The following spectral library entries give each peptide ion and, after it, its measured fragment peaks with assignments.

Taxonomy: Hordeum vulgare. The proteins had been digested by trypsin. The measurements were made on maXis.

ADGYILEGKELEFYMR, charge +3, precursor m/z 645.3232
276.166  77
289.156  91
290.116  68
297.163  62
300.156  81 = int(LEG)
301.189  93
305.113  102
306.162  162 = y2
315.165  69 = int(EGK)
322.191  86
334.177  226 = int(GYI)
336.123  191 = int(DGY)
343.139  66
355.219  76
356.257  59
361.152  1000
379.166  530 = a4
389.150  268 = b4-H2O
407.157  300 = b4
428.217  64
428.251  153 = int(LEGK)
449.203  77 = int(DGYI)
452.193  61 = y3-NH3
459.188  68
469.225  269 = y3
474.237  83 = b9++
490.190  68
492.246  177 = a5
500.274  68 = int(KELE)
520.241  194 = b5
557.296  267
586.300  76 = b11-H2O++
616.299  393 = y4
650.293  63
670.383  143
686.346  79
745.338  292 = y5
858.424  62 = y6
859.422  115
987.471  63 = y7
Probability correct: 99%